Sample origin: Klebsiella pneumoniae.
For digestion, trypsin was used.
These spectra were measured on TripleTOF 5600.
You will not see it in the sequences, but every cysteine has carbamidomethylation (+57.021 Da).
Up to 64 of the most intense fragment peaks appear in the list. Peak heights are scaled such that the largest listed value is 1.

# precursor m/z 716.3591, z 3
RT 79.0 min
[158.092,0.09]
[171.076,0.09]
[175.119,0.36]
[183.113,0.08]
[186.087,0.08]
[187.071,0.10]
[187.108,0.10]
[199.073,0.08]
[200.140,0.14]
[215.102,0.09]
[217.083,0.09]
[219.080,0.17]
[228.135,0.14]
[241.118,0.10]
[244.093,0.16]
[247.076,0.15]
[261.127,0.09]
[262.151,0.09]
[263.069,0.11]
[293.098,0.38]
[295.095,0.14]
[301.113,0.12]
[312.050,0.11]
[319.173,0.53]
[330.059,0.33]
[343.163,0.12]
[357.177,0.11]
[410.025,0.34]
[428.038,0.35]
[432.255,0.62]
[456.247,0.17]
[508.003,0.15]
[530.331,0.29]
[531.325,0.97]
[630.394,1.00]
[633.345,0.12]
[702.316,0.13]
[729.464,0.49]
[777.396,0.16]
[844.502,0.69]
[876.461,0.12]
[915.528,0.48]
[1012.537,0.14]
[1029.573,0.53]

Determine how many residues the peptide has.
The peptide has 20 residues.

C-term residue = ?
R (arginine).

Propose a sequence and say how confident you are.
1) DM[Oxidation]VNELASEINADVVVIGSR	firm

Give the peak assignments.
158.092  y1-NH3
175.119  y1
186.087  internal NA
187.071  internal AD
187.108  internal DV-CO
199.073  b2-CH4SO
200.140  internal IN-CO
215.102  internal DV
217.083  internal SE
228.135  internal IN
244.093  internal NE
262.151  y2
263.069  b2
301.113  internal NAD
319.173  y3
343.163  internal VNE
357.177  internal NEL
432.255  y4
456.247  internal VNEL
531.325  y5
630.394  y6
729.464  y7
844.502  y8
915.528  y9
1012.537  y10-NH3
1029.573  y10

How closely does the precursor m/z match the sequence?
Calculated m/z: 716.3598; error: -1.0 ppm.